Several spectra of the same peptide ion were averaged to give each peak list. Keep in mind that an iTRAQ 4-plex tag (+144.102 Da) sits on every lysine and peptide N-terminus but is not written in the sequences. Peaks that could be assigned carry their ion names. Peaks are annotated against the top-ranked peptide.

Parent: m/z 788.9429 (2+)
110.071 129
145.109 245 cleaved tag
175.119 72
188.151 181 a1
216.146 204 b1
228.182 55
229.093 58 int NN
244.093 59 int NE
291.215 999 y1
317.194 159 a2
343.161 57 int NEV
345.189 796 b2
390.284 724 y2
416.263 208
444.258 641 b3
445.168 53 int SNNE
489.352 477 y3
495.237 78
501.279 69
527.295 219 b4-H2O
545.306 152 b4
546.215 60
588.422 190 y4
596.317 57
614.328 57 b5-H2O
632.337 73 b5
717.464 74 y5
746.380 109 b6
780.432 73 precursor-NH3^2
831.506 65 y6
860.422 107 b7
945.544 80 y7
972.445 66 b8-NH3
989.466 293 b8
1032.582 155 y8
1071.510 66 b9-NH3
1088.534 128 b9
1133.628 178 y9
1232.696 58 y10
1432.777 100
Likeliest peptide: AEVTSNNEVVVK
Posterior probability: 0.99
PTMs: only the fixed ones
Chemical formula: C62[13C]6H117N17[15N]2O23
Monoisotopic mass: 1575.8712 Da
Explained intensity: 89%
Residues whose order the peaks leave open: none

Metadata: In terms of species, the sample is from Plasmodium falciparum. Fragment ions were generated by HCD.